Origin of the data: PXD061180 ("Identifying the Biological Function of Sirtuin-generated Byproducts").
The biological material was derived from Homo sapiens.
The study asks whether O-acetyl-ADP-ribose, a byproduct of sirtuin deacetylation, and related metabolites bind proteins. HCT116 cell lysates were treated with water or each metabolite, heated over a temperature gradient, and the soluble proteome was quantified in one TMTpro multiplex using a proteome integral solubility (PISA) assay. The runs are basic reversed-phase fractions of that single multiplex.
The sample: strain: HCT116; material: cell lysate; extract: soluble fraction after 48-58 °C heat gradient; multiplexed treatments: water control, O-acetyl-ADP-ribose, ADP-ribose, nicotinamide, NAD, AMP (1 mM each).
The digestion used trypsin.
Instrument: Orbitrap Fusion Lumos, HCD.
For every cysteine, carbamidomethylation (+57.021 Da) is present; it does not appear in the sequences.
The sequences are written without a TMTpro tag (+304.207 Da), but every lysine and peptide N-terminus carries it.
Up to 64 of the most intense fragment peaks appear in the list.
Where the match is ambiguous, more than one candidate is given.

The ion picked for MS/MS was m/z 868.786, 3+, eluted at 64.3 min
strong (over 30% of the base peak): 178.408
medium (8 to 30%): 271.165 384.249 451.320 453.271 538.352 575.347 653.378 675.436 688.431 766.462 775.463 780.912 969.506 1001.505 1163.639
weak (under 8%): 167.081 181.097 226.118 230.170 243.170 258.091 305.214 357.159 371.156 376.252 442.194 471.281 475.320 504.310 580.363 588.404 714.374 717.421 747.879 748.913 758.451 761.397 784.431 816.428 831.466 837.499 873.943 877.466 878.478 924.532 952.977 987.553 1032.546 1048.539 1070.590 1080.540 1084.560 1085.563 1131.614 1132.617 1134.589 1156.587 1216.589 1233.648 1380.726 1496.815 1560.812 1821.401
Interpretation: AQAISPCVQNFCSALDSK
Probability: 0.99
Other contenders: n/a
PTMs: only the fixed ones
Molecular formula: C99[13C]14H184N26[15N]4O35S2
Monoisotopic mass: 2603.3333 Da
Bond coverage: 14 of 17
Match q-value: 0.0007
Taxon: Homo sapiens
Observed mass: 2603.336 Da
Assignments:
* 305.214 = cleaved tag
* 357.159 = int PCV
* 376.252 = b1
* 451.320 = y1
* 504.310 = b2
* 538.352 = y2
* 575.347 = b3
* 653.378 = y3
* 688.431 = b4
* 766.462 = y4
* 775.463 = b5
* 837.499 = y5
* 924.532 = y6
* 1032.546 = b7
* 1084.560 = y7
* 1085.563 = y7 isotope
* 1131.614 = b8
* 1132.617 = b8 isotope